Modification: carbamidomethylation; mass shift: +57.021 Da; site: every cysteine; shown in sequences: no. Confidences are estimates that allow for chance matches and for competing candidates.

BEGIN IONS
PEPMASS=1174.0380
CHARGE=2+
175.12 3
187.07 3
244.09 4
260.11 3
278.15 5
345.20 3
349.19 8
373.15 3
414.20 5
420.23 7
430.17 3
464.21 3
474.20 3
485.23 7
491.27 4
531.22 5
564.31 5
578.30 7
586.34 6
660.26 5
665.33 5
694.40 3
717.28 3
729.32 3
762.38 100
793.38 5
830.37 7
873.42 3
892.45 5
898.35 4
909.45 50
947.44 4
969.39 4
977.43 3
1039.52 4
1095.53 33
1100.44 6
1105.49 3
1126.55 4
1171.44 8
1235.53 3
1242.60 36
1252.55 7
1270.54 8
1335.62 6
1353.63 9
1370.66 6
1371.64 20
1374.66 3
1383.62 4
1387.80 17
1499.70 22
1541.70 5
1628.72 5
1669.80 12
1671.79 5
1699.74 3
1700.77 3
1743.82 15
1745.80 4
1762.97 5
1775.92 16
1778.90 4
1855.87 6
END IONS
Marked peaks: 187.07 [int EG], 244.09 [int EGG], 278.15 [y2+], 349.19 [y3+], 414.20 [int PSSAA], 420.23 [y4+], 474.20 [b5-H2O+], 485.23 [int PSSAAA], 491.27 [y5+], 531.22 [b6-H2O+], 578.30 [y6+], 660.26 [b7-H2O+], 665.33 [y7+], 717.28 [b8-H2O+], 762.38 [y8+], 830.37 [b9-H2O+], 909.45 [y9+], 977.43 [b10+], 1095.53 [y10+], 1105.49 [b11+], 1235.53 [b12-NH3+], 1242.60 [y11+], 1252.55 [b12+], 1353.63 [y12-NH3+], 1370.66 [y12+], 1499.70 [y13+], 1669.80 [y15+], 1855.87 [y17+]
Plausible peptides: {"TEGGFGEGLEQFWFPSSAAAMK": "high"}
Modifications: none; Formula: C107H151N25O33S; Theoretical neutral mass: 2346.0627 Da; Mass error: -0.5 ppm; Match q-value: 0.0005; Measured neutral mass: 2346.061 Da

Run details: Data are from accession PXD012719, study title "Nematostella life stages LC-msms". Organism of origin: Nematostella vectensis. The protease here was trypsin. The data come from Q Exactive. Fragment peaks have been charge-reduced to 1+ wherever their charge could be determined.